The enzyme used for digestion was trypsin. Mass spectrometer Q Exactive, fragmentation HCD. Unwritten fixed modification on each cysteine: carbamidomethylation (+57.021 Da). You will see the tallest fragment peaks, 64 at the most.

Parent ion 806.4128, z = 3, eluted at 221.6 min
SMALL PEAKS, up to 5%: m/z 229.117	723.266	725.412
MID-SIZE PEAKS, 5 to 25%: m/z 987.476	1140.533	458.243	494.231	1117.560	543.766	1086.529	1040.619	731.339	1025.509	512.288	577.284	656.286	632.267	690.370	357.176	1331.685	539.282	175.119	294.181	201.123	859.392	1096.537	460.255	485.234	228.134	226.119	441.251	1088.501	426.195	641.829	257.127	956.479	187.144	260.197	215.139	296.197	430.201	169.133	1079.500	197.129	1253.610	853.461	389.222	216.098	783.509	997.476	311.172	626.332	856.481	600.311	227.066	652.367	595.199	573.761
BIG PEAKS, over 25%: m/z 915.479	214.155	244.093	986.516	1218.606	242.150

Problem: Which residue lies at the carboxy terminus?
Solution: The residue is lysine (K).

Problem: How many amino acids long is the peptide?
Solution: Its length is 21 residues.

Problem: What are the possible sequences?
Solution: DQIQM(ox)VQQVLTMAPQISDDLK
Confidence in the match: probable
Other candidates: none close

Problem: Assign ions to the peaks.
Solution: 187.144 is internal LT-28 | 197.129 is internal LT-18 | 201.123 is internal IS | 214.155 is internal QI-28 | 215.139 is internal LT | 216.098 is a2 | 226.119 is internal PQ | 227.066 is b2-17 | 228.134 is internal VQ | 229.117 is internal DL | 242.150 is internal QI | 244.093 is b2 | 257.127 is internal QQ | 260.197 is y2 | 357.176 is b3 | 458.243 is y8^2 | 485.234 is b4 | 577.284 is y5 | 632.267 is b5 | 656.286 is internal PQISDD | 690.370 is y6 | 731.339 is b6 | 859.392 is b7 | 915.479 is y8 | 986.516 is y9 | 1086.529 is b9 | 1117.560 is y10 | 1218.606 is y11 | 1331.685 is y12

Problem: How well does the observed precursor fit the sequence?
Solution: theoretical_mz=806.4065; error=+7.8 ppm.

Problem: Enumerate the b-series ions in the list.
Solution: b2, b3, b4, b5, b6, b7 and b9.

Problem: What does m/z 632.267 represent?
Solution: m/z: 632.267 | Ion: b5 | Description: the first 5 residues (DQIQM), charge 1+